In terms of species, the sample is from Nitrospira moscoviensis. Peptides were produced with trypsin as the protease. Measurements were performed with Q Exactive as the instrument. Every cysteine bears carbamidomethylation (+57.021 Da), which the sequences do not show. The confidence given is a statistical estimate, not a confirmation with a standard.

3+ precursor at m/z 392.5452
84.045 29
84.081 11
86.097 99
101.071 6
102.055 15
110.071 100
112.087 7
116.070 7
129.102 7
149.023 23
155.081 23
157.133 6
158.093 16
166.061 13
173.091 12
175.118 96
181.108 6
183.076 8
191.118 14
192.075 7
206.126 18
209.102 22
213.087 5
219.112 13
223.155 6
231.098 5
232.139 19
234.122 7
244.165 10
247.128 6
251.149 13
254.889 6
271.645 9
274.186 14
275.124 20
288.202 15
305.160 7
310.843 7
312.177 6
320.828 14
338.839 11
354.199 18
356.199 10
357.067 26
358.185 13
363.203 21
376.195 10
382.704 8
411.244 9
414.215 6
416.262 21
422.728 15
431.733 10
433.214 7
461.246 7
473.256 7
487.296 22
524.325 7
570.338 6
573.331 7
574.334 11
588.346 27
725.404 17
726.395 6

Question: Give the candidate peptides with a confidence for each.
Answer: EAIHHTAQIR
Confidence: almost certain, 99%

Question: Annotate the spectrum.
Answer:
imm E-H2O: 84.045
imm L/I: 86.097
imm Q: 101.071
a1: 102.055
imm H: 110.071
imm R-NH3: 112.087
y1-NH3: 158.093
a2: 173.091
y1: 175.118
b2-H2O: 183.076
int. IH-CO: 223.155
int. HH-CO: 247.128
int. IH: 251.149
int. HH: 275.124
y2: 288.202
y6-H2O²⁺: 354.199
y6²⁺: 363.203
y3: 416.262
y7-H2O²⁺: 422.728
y7²⁺: 431.733
b4-H2O: 433.214
y4: 487.296
y5-H2O: 570.338
y5: 588.346
y6: 725.404

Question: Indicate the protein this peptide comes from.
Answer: Three-Cys-motif partner protein TcmP (NITMOv2_3048, A0A0K2GFT0), residues 65 to 74.

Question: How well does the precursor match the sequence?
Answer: m/z calculated: 392.5475. Resulting error: -5.9 ppm.

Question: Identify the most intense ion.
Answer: m/z 110.071, ion imm H, the immonium ion of histidine.

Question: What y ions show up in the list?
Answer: y1, y2, y3, y4, y5, y6 and y7.